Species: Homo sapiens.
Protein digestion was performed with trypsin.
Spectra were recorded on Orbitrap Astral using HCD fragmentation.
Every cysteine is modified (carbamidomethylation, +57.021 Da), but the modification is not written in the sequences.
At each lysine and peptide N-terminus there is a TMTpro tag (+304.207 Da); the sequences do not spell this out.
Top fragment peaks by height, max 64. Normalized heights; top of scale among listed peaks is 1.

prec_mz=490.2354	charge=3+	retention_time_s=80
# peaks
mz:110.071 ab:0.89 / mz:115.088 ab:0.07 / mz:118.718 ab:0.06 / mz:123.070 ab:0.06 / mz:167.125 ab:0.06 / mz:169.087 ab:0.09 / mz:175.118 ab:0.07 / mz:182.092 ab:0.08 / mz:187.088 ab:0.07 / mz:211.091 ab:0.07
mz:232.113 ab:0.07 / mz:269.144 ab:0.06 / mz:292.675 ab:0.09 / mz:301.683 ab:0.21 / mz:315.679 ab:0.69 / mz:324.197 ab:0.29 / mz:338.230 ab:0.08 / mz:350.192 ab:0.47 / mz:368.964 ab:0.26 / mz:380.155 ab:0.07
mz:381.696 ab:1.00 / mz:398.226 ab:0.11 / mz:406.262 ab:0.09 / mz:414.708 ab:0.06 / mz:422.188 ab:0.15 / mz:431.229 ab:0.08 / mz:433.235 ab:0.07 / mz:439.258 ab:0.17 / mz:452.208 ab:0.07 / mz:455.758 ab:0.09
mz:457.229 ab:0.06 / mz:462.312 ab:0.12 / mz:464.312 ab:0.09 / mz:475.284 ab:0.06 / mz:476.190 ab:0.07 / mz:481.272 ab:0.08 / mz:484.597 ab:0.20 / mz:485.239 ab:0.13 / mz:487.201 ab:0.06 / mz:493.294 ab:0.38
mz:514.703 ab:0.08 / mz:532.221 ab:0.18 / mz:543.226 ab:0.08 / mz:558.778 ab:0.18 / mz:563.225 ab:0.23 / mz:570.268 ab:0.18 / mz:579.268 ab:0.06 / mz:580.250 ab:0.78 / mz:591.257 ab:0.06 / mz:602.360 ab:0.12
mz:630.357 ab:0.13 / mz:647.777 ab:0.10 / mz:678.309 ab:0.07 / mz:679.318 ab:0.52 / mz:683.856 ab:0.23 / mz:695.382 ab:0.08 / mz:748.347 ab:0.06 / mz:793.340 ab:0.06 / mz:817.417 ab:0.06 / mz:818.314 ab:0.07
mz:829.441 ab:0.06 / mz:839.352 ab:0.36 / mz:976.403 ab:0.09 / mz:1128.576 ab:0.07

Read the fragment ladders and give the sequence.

Precursor at m/z 490.2354 and 3+, hence neutral mass 1467.684 Da.

y series (read from the C-terminus; start 19.018, water plus a proton):
y1 175.118: +156.100 = R
y3 422.188: +247.070 = possibly C(+57.02) + S (order not shown)
y5 580.250: +158.062 = possibly A + S, or G + T (order not shown)
y6 679.318: +99.068 = V
y7 839.352: +160.034 = C(+57.02)
y8 976.403: +137.051 = H
Subtract the last y ion from the whole peptide (MH+): 492.29 = possibly G + M, or S + T, after taking off the terminal +304.21 (order not shown)

b-ion series, N-terminus onward, starting at 1.007 (a proton):
b1 406.262: +405.255 = T with the terminal +304.21
b2 493.294: +87.032 = S
b3 630.357: +137.063 = H

What the steps support is TSHCV[158.062][247.070]R; they leave the rest open.

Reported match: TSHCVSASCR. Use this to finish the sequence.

158.062 Da is SA, whose residues add up to 158.069.
247.070 Da is SC[Carbamidomethyl], whose residues add up to 247.063.
The whole peptide comes to 1467.688 Da, against 1467.684 measured.

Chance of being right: 99%
Assigned peaks: 110.071: immonium H | 580.250: y5 | 315.679: b3++ | 679.318: y6 | 493.294: b2 | 839.352: y7 | 563.225: y5-NH3 | 532.221: y9++ | 558.778: b8-H2O++ | 422.188: y3 | 630.357: b3 | 602.360: a3 | 406.262: b1 | 976.403: y8 | 175.118: y1 | 476.190: y4-NH3 | 475.284: b2-H2O